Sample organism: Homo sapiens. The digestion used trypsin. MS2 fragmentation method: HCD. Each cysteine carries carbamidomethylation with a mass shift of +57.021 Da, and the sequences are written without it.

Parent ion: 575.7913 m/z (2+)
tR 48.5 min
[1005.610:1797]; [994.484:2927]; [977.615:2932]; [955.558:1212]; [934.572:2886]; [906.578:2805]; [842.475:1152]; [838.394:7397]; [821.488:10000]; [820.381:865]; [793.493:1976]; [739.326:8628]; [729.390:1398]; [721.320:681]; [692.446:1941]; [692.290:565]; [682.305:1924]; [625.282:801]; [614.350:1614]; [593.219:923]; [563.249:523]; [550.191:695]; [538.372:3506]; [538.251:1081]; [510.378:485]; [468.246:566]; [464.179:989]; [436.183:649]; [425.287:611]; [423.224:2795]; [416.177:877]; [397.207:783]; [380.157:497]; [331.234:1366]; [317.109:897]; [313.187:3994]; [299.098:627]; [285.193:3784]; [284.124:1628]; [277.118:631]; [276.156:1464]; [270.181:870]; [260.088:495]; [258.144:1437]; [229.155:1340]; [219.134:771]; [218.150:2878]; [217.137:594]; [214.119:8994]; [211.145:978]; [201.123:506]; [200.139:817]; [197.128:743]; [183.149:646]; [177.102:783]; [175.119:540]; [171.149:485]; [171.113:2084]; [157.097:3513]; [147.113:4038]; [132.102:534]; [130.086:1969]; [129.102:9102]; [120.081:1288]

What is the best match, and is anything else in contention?
[+43.0058]-IGVVGGSDFEK
Probability correct: 0.99

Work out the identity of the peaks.
immonium F 120.08
a1 129.10
y1-NH3 130.09
y1 147.11
b1 157.10
b2 214.12
y2-H2O 258.14
int. GSD 260.09
y2 276.16
int. FE 277.12
a3 285.19
b3 313.19
int. GGSD 317.11
y3 423.22
y4 538.25
y5 625.28
y6 682.31
y7-H2O 721.32
y7 739.33
y8-H2O 820.38
y8 838.39
y10 994.48